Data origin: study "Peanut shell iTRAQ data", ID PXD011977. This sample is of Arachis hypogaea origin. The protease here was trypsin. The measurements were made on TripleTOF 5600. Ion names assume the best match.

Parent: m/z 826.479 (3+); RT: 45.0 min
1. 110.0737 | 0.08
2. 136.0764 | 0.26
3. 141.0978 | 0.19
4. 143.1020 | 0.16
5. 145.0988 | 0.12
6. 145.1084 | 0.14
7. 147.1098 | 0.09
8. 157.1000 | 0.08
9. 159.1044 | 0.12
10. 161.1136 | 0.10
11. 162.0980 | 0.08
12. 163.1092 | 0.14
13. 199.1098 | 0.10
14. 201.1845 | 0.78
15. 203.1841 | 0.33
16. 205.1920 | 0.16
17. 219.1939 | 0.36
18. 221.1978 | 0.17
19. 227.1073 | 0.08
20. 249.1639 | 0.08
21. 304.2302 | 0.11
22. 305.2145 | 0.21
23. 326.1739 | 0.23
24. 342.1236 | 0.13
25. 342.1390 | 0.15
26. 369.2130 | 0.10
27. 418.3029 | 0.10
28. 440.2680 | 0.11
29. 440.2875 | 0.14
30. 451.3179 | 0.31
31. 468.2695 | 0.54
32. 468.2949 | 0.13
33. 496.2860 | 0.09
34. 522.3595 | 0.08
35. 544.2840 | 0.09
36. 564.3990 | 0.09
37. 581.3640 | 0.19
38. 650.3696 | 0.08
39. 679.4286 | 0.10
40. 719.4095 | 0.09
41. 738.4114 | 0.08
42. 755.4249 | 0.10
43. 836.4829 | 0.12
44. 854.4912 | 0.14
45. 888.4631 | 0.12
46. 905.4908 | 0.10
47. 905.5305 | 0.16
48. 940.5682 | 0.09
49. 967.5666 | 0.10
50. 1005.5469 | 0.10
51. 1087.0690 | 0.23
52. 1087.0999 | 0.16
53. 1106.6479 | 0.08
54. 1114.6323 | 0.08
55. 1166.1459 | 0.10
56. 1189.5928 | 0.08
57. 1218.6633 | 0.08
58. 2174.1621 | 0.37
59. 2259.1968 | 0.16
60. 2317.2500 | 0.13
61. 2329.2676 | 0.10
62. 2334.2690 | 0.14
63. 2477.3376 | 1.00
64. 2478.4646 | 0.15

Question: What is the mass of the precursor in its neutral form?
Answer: 2476.415 Da = 3 × (m/z − 1.00728).

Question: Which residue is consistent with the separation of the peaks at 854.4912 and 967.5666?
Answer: The distance between the peaks is 113.0754, which fits the residue mass of leucine or isoleucine (L/I), 113.0841.

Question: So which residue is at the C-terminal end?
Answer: K (lysine).

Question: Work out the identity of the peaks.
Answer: 136.0764 Y immonium, 305.2145 intact tag, 440.2875 a1, 451.3179 y1, 468.2695 b1, 522.3595 y2, 581.3640 b2, 650.3696 b3-H2O, 755.4249 b4, 836.4829 b5-H2O, 854.4912 b5, 905.4908 y13++, 967.5666 b6, 1005.5469 y15++, 1106.6479 y7, 1114.6323 b7, 1218.6633 y8-NH3

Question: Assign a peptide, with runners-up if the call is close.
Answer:
1) [iTRAQ8plex]-YLSSVLFQELRDEAAK[iTRAQ8plex]	0.99

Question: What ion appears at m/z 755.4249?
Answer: The ion observed at m/z 755.4249 is b4. It represents the first 4 residues (YLSS), charge 1+.